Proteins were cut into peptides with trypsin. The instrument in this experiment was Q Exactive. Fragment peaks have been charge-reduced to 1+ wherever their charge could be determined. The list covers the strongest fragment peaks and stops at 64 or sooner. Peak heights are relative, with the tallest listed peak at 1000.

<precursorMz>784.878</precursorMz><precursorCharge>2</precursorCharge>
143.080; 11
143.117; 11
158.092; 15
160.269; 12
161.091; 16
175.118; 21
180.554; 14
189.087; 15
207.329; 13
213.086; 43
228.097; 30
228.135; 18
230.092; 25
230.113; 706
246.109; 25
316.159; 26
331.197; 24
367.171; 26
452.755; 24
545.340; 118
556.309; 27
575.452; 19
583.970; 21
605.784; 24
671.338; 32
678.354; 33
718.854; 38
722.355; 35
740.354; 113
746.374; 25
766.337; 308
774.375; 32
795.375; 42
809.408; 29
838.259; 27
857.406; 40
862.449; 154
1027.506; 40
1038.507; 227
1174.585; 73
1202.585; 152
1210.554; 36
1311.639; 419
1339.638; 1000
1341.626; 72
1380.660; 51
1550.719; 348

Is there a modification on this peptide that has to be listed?
No, none to report.

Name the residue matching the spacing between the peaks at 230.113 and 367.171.
A difference of 137.058 is observed; it matches histidine (H), residue mass 137.059.

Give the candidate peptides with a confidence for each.
TSGIGDSRPPSFHPN
Conf.: 0.99

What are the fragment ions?
- 161.091: a2
- 189.087: b2
- 213.086: y2-NH3
- 228.097: b3-H2O
- 228.135: int. GIG
- 230.113: y2
- 246.109: b3
- 367.171: y3
- 605.784: y11(2+)
- 718.854: b14(2+)
- 746.374: a8
- 774.375: b8
- 795.375: y7
- 1038.507: y9
- 1174.585: a12
- 1202.585: b12
- 1210.554: y11
- 1311.639: a13
- 1339.638: b13
- 1380.660: y13

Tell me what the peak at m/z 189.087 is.
m/z 189.087: b2, the first 2 residues (TS), charge 1+.

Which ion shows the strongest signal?
m/z 1339.638 is b13: the first 13 residues (TSGIGDSRPPSFH), charge 1+.